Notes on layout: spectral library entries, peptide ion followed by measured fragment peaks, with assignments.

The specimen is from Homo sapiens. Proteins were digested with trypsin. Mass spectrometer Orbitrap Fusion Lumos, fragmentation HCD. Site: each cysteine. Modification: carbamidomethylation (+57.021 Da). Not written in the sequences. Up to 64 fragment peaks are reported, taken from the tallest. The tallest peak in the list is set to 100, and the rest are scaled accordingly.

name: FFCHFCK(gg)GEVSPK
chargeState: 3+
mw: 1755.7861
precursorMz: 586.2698
mz: [175.119, 178.206, 178.226, 196.219, 225.124, 226.154, 231.100, 242.123, 242.150, 244.165, 247.637, 267.149, 295.146, 331.197, 371.192, 488.742, 521.264, 589.296, 616.327, 658.321, 703.356, 731.837, 770.408, 802.431, 805.361, 823.362, 913.452, 931.475, 1042.506, 1108.591, 1165.563]
intensity: [17, 45, 65, 9, 15, 12, 11, 10, 37, 36, 10, 45, 12, 14, 12, 11, 22, 19, 21, 15, 34, 45, 23, 27, 30, 17, 13, 100, 15, 13, 21]
label: [null, null, null, null, null, "y2-H2O", null, null, null, "y2", null, "a2", "b2", "y3", null, null, null, null, "y6", null, null, "y11++", null, null, "y12++", null, null, null, null, null, "y9"]
Probability: 0.99

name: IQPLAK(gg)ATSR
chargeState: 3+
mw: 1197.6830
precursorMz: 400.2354
mz: [110.071, 115.050, 116.070, 118.404, 129.101, 129.112, 130.086, 131.117, 133.967, 136.076, 141.102, 147.112, 168.157, 175.119, 178.219, 183.112, 183.149, 200.138, 201.122, 208.097, 211.144, 212.511, 225.123, 226.123, 227.114, 230.079, 230.628, 242.150, 243.706, 245.735, 262.151, 271.140, 282.178, 315.167, 356.195, 363.199, 418.993, 422.260, 434.236, 450.767, 460.253, 479.279, 530.297, 573.336, 676.368, 677.382, 690.394, 747.410, 860.494]
intensity: [14, 10, 33, 9, 60, 15, 19, 54, 9, 28, 15, 23, 10, 35, 100, 18, 96, 19, 35, 14, 34, 11, 33, 12, 11, 15, 23, 27, 13, 11, 12, 18, 16, 18, 19, 47, 24, 16, 69, 15, 71, 34, 14, 20, 32, 17, 17, 99, 58]
label: [null, null, null, null, null, "R immonium", null, null, null, null, null, null, null, "y1", null, null, null, null, null, null, null, null, "b2-NH3", null, null, null, null, "b2", null, null, "y2", null, null, null, null, "y3", null, null, "y4", null, null, "y8++", null, null, "y5", null, null, "y6", "y7"]
Probability: 0.99

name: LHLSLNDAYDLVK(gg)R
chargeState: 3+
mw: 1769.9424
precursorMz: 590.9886
mz: [163.437, 175.118, 178.203, 178.223, 201.123, 240.479, 251.151, 279.097, 364.235, 417.257, 516.328, 535.271, 612.355, 629.410, 630.405, 744.437, 793.420, 864.459, 865.474, 907.499]
intensity: [9, 18, 24, 100, 15, 10, 28, 11, 21, 28, 40, 12, 13, 48, 14, 81, 39, 38, 17, 56]
label: [null, "y1", null, null, "internal LS", null, "b2", "internal YD", "b3", "y2", "y3", null, null, "y4", null, "y5", "b7", "b8", null, "y6"]
Probability: 0.99